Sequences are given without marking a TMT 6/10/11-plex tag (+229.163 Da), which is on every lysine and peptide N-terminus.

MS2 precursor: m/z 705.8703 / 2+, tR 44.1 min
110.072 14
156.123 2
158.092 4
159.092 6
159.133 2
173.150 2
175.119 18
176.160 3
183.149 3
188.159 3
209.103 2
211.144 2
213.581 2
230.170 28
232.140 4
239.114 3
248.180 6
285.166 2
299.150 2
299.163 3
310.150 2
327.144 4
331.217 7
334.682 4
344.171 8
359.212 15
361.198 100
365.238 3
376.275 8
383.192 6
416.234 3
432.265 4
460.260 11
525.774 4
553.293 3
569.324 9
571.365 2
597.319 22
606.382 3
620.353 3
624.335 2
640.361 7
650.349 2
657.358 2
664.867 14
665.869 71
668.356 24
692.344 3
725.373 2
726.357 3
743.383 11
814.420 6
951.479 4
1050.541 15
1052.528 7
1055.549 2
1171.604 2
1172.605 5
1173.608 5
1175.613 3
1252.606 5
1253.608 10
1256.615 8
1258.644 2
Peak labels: 175.119 y1 | 361.198 y2 | 743.383 y6 | 814.420 y7 | 951.479 y8 | 1052.528 y9 | 359.212 b1 | 460.260 b2 | 597.319 b3 | 668.356 b4 | 1050.541 b8 | 525.774 b8^2+ | 158.092 y1-NH3 | 344.171 y2-NH3 | 725.373 y6-H2O | 726.357 y6-NH3 | 650.349 b4-H2O | 331.217 a1 | 432.265 a2 | 569.324 a3 | 640.361 a4 | 183.149 internal-PL-CO | 209.103 internal-HA | 211.144 internal-PL | 239.114 internal-TH | 310.150 internal-THA | 383.192 internal-PLGD | 110.072 immonium H | 159.092 immonium W | 230.170 cleaved tag
Candidates:
  ETHAPLGDWR (confident, 99%)
Modified residues: only the fixed ones
Calculated monoisotopic mass: 1409.7255 Da
Intensity explained: 64%
Bond coverage: 6 of 9
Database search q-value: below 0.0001

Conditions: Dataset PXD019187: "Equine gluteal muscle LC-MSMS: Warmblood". Species sampled: Equus caballus. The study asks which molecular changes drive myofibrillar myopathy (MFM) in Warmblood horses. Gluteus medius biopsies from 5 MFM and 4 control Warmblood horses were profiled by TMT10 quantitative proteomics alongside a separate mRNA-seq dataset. Conditions of this sample: strain: Warmblood; material: gluteus medius muscle; mixed groups: myofibrillar myopathy and control horses in one TMT10 set; extract: RIPA buffer protein extract, tryptic peptides. Enzyme used for proteolysis: trypsin. For these measurements the instrument was Q Exactive HF.